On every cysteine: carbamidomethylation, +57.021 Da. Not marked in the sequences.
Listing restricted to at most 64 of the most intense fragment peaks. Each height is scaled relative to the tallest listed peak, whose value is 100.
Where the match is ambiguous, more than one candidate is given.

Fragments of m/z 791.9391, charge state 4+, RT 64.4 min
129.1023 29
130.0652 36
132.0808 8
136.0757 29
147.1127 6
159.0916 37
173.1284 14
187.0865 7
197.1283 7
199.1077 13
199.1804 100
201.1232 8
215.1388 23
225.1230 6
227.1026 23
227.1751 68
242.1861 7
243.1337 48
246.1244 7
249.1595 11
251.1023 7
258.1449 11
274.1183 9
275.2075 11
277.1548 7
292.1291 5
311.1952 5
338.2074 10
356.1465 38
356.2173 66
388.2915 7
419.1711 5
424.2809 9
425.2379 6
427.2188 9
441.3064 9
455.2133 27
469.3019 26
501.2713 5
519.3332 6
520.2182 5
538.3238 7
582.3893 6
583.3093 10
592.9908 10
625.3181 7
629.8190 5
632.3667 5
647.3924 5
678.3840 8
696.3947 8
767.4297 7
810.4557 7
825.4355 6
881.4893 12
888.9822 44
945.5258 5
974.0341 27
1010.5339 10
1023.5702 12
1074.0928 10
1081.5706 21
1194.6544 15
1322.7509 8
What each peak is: 147.1127 [y1], 275.2075 [y2], 388.2915 [y3], 519.3332 [y4], 647.3924 [y5], 810.4557 [y6], 881.4893 [y7], 1010.5339 [y8], 1081.5706 [y9], 1194.6544 [y10], 1322.7509 [y11], 888.9822 [y15(2+)], 592.9908 [y15(3+)], 945.5258 [y16(2+)], 974.0341 [y17(2+)], 1023.5702 [y18(2+)], 1074.0928 [y19(2+)], 227.1751 [b2], 356.2173 [b3], 469.3019 [b4], 582.3893 [b5], 129.1023 [y1-H2O], 338.2074 [b3-H2O], 199.1804 [a2], 441.3064 [a4], 173.1284 [TV-CO internal], 199.1077 [PE-CO internal], 201.1232 [TV internal], 215.1388 [LE-CO internal], 225.1230 [LE-H2O internal], 227.1026 [PE internal], 242.1861 [KI internal], 243.1337 [LE internal], 246.1244 [SW-CO internal], 249.1595 [LY-CO internal], 251.1023 [YS internal], 258.1449 [TVG internal], 274.1183 [SW internal], 277.1548 [LY internal], 292.1291 [YQ internal], 356.1465 [PEE internal], 455.2133 [PEEV internal], 583.3093 [PEEVK internal], 696.3947 [PEEVKI internal], 136.0757 [immonium Y], 159.0916 [immonium W]
Shortlist:
1) ILELLYSWTVGLPEEVKIAEAYQMLKK | almost certain, 99%
Calculated monoisotopic mass: 3163.7243 Da; Mass error: +0.9 ppm; Intensity explained: 86%; Cleavages seen: 20 of 26; Species: Homo sapiens; Precursor neutral mass: 3163.727 Da

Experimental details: Biological source: Homo sapiens. The protease used was trypsin. Frag. method: HCD.